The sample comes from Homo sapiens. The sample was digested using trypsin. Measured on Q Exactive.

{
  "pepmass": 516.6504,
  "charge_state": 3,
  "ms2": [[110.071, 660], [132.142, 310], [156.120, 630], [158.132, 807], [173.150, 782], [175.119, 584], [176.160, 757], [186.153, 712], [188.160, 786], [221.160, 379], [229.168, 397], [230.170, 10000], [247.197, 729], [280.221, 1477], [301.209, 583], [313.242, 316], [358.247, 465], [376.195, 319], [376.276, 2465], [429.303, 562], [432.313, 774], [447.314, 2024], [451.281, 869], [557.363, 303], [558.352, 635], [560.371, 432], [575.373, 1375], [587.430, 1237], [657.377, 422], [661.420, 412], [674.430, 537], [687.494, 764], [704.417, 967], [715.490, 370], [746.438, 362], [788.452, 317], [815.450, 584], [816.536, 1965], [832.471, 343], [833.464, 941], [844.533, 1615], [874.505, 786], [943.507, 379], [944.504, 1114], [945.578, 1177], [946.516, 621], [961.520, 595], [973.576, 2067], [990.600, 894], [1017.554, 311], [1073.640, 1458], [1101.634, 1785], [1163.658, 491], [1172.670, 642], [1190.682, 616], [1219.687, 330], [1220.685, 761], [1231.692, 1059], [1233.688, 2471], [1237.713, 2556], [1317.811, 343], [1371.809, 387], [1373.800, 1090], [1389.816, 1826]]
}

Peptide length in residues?
A total of 7 residues.

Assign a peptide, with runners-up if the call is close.
[TMT6plex]-K[TMT6plex]QEEQAK[TMT6plex]
Probability: 99%

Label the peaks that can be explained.
y1: 376.276
y2: 447.314
y3: 575.373
y4: 704.417
y5: 833.464
y6: 961.520
b1: 587.430
b2: 715.490
b2^2: 358.247
b3: 844.533
b4: 973.576
b5: 1101.634
b6: 1172.670
y2-H2O: 429.303
y3-H2O: 557.363
y3-NH3: 558.352
y5-H2O: 815.450
y6-H2O: 943.507
a2: 687.494
a3: 816.536
a4: 945.578
a5: 1073.640
cleaved tag: 230.170

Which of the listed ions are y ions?
y1, y2, y3, y4, y5 and y6.

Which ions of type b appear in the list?
b1, b2, b3, b4, b5 and b6.